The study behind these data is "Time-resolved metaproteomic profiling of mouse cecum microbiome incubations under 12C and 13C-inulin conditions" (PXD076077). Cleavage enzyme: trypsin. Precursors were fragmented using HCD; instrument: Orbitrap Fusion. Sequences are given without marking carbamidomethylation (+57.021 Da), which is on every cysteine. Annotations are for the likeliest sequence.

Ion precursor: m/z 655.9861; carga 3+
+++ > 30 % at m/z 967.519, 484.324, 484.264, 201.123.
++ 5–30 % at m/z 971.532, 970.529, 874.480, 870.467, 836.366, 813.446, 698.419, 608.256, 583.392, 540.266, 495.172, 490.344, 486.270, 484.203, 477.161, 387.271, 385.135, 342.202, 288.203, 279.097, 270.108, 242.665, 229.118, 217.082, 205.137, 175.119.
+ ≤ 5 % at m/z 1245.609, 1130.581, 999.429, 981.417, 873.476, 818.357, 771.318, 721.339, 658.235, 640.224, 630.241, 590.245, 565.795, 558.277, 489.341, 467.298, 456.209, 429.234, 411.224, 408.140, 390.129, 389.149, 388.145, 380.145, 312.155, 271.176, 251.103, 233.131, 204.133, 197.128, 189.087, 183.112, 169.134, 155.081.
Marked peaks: 175.119 [y1] | 288.203 [y2] | 387.271 [y3] | 484.324 [y4] | 242.665 [y4^2] | 583.392 [y5] | 698.419 [y6] | 813.446 [y7] | 870.467 [y8] | 967.519 [y9] | 484.264 [y9^2] | 1130.581 [y10] | 565.795 [y10^2] | 1245.609 [y11] | 229.118 [b2] | 342.202 [b3] | 429.234 [b4] | 558.277 [b5] | 721.339 [b6] | 836.366 [b7] | 999.429 [b8] | 271.176 [y2-NH3] | 467.298 [y4-NH3] | 411.224 [b4-H2O] | 540.266 [b5-H2O] | 818.357 [b7-H2O] | 981.417 [b8-H2O] | 201.123 [a2] | 155.081 [internal-PG] | 169.134 [internal-VP-CO] | 189.087 [internal-SE-CO] | 197.128 [internal-VP] | 217.082 [internal-SE] | 251.103 [internal-YD-CO] | 270.108 [internal-PGD] | 279.097 [internal-YD] | 312.155 [internal-DVP] | 380.145 [internal-SEY] | 385.135 [internal-PGDD] | 390.129 [internal-EYD-H2O] | 408.140 [internal-EYD] | 484.203 [internal-PGDDV] | 495.172 [internal-SEYD]
Candidate sequences: {"DLLSEYDYPGDDVPVIR": "secure, 99%"}
Precursor mass error: -0.1 ppm
Bonds covered: 15 of 16
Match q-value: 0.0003
Neutral mass: 1964.936 Da